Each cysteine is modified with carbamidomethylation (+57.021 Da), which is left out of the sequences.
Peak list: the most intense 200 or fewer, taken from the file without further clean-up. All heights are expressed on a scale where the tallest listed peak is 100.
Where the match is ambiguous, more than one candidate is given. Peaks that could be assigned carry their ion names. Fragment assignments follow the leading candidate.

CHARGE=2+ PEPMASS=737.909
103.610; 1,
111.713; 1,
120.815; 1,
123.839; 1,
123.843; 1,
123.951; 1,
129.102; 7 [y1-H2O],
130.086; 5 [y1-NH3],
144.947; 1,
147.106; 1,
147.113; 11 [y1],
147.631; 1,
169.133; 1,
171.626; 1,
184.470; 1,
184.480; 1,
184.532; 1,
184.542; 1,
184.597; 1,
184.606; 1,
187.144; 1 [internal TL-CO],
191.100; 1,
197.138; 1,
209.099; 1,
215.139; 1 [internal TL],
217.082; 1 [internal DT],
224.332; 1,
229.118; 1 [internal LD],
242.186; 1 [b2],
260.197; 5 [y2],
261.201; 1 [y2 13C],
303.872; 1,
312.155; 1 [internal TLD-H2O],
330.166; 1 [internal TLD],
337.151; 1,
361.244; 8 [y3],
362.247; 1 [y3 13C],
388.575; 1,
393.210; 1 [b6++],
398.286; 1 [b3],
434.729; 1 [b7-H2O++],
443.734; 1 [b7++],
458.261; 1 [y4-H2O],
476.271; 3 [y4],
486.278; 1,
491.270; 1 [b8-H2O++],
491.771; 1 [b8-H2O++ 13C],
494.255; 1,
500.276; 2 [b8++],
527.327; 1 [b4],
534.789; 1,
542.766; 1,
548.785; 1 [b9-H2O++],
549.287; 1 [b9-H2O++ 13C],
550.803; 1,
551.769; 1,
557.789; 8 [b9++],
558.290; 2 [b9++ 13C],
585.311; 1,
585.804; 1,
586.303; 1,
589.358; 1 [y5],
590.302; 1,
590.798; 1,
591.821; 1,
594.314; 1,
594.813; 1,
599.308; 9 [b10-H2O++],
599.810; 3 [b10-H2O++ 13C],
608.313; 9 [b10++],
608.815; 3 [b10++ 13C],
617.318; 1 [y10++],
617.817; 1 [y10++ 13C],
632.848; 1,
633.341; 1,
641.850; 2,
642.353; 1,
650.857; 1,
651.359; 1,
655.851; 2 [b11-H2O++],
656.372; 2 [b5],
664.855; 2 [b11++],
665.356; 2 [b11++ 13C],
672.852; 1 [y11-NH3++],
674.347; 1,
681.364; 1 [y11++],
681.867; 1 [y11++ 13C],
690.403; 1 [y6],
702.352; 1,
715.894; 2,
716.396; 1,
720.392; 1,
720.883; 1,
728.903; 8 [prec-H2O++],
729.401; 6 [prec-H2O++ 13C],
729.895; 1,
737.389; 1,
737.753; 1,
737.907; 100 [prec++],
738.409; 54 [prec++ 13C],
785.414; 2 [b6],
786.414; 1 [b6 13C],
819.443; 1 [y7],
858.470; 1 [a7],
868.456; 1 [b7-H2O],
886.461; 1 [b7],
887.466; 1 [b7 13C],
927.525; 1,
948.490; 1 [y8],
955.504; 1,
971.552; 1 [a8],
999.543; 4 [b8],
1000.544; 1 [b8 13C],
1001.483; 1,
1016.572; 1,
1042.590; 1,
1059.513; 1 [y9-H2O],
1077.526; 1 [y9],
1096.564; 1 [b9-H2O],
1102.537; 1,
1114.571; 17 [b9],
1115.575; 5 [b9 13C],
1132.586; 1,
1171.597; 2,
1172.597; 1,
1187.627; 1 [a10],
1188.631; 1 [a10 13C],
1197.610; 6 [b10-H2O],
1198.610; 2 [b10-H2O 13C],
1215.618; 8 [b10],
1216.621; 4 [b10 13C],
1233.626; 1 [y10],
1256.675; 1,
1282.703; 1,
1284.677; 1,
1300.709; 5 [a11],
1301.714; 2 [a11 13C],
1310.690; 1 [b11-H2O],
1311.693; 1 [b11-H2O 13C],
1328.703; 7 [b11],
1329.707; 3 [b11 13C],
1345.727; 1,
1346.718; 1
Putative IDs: {"LKREEETLDTIK": 0.99}
Chemical formula: C63H111N17O23
Intensity explained: 90%
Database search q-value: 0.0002
Observed mass: 1473.803 Da
Order not fixed by the main ion series: none

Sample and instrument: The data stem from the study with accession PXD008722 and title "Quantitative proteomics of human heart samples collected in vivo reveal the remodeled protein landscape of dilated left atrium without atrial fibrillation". The sample analysed here came from Homo sapiens. The proteins had been digested by trypsin. Instrument: Q Exactive (fragmentation by HCD).